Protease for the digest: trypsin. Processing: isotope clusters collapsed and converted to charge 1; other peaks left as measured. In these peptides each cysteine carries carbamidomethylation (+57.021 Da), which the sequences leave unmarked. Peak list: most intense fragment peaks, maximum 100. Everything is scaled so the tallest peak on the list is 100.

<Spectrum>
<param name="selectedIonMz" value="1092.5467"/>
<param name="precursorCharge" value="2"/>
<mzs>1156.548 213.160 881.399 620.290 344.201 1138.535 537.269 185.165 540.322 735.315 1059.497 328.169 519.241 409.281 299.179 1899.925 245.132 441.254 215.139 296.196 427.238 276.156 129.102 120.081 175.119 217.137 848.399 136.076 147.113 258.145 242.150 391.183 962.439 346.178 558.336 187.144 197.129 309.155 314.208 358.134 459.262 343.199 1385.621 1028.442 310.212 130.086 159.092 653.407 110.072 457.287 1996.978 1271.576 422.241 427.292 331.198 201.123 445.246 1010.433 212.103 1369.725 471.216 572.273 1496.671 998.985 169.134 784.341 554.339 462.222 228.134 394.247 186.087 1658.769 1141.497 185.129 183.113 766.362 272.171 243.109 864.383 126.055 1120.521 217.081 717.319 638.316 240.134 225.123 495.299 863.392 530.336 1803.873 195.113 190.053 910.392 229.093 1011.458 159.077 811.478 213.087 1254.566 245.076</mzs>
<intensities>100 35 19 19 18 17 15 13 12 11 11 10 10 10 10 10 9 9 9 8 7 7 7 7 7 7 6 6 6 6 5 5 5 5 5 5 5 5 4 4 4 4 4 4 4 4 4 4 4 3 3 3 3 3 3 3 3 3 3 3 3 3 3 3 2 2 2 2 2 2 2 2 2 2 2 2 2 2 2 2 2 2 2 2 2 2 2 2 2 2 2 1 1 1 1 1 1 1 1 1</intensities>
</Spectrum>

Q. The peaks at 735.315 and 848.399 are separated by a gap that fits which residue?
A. Gap: 113.084 | Match: leucine or isoleucine (L/I) | Residue mass: 113.084

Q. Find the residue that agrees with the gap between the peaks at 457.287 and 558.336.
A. The separation is 101.049, consistent with threonine (T) at residue mass 101.048.

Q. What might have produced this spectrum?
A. VLMLTLQNDPPNLDTGADEK (prob. 0.99)

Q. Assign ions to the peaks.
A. y1-H2O at 129.10 | y1-NH3 at 130.09 | y1 at 147.11 | int(TG) at 159.08 | a2 at 185.17 | int(LT-CO) at 187.14 | int(PP) at 195.11 | int(LT-H2O) at 197.13 | int(PN) at 212.10 | int(DP) at 213.09 | b2 at 213.16 | int(LT) at 215.14 | int(DT) at 217.08 | int(LM-CO) at 217.14 | int(NL) at 228.13 | int(LQ) at 242.15 | int(QN) at 243.11 | int(DE) at 245.08 | int(LM) at 245.13 | y2-H2O at 258.15 | y2 at 276.16 | int(PPN) at 309.16 | int(MLT-H2O) at 328.17 | int(TLQ) at 343.20 | b3 at 344.20 | int(MLT) at 346.18 | int(QND) at 358.13 | y3 at 391.18 | int(PPNL) at 422.24 | b4 at 457.29 | int(LMLT) at 459.26 | y4 at 462.22 | y5 at 519.24 | a5 at 530.34 | int(PPNLD) at 537.27 | b5-H2O at 540.32 | b5 at 558.34 | y6 at 620.29 | int(PPNLDT) at 638.32 | b6-H2O at 653.41 | y7 at 735.32 | y8 at 848.40 | y9 at 962.44 | y10 at 1059.50 | y11-H2O at 1138.54 | y11 at 1156.55 | y12 at 1271.58 | y13 at 1385.62

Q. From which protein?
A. non-specific serine/threonine protein kinase (LOC118263307, A0A9R0E7Z0, Spodoptera frugiperda), residues 344 to 363; it is shared, with other genes numbering 2.

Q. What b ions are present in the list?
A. b2, b3, b4 and b5.